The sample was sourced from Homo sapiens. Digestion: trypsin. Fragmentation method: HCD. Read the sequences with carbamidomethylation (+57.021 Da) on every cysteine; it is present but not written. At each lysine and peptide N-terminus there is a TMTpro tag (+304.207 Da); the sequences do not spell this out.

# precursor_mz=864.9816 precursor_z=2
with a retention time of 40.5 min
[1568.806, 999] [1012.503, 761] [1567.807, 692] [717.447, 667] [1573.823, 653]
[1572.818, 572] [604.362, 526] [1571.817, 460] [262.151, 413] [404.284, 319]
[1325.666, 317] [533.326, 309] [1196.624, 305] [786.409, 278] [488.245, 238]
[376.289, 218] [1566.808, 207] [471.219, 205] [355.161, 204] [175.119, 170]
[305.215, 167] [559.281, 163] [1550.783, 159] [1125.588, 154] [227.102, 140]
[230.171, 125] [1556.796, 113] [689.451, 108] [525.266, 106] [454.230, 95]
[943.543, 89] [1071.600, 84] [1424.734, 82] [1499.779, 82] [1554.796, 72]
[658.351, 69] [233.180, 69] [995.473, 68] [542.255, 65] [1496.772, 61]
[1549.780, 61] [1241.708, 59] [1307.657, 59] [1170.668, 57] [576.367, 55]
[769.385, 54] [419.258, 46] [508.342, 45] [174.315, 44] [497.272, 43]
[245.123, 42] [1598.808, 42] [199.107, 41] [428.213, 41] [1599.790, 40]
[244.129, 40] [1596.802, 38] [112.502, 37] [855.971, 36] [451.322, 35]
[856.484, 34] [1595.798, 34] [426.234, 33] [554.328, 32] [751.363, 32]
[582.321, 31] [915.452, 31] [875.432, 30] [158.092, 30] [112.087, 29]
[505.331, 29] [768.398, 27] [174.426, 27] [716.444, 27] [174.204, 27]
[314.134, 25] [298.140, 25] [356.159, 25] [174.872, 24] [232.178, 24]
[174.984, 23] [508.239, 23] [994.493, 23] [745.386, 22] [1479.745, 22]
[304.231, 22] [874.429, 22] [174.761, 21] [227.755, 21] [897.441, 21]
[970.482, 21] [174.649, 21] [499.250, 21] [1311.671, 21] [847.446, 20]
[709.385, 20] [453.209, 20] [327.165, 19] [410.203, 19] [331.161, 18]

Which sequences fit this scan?
1. VEALPEQVAPESR (probable)

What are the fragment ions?
y9 at 1012.503; b4 at 717.447; b3 at 604.362; y2 at 262.151; b1 at 404.284; y12 at 1325.666; b2 at 533.326; y11 at 1196.624; y7 at 786.409; y4 at 488.245; a1 at 376.289; y4-NH3 at 471.219; internal PEQ at 355.161; y1 at 175.119; intact tag at 305.215; y5 at 559.281; y10 at 1125.588; internal PE at 227.102; a4 at 689.451; internal PEQVA at 525.266; internal PEQV at 454.230; b6 at 943.543; b7 at 1071.600; y6 at 658.351; y9-NH3 at 995.473; y5-NH3 at 542.255; b9 at 1241.708; y12-H2O at 1307.657; b8 at 1170.668; a3 at 576.367; y7-NH3 at 769.385; y2-NH3 at 245.123; internal PE-CO at 199.107; internal EQVA at 428.213; precursor-H2O++ at 855.971; y8 at 915.452; y1-NH3 at 158.092; imm(R-NH3) at 112.087; a2 at 505.331; y7-H2O at 768.398; internal PES at 314.134; internal APE at 298.140; y9-H2O at 994.493; y8-H2O at 897.441

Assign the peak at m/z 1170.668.
The identity of the m/z 1170.668 peak is b8: the first 8 residues (VEALPEQV), charge 1+.

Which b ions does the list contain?
b1, b2, b3, b4, b6, b7, b8 and b9.

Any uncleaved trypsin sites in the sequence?
No site was missed.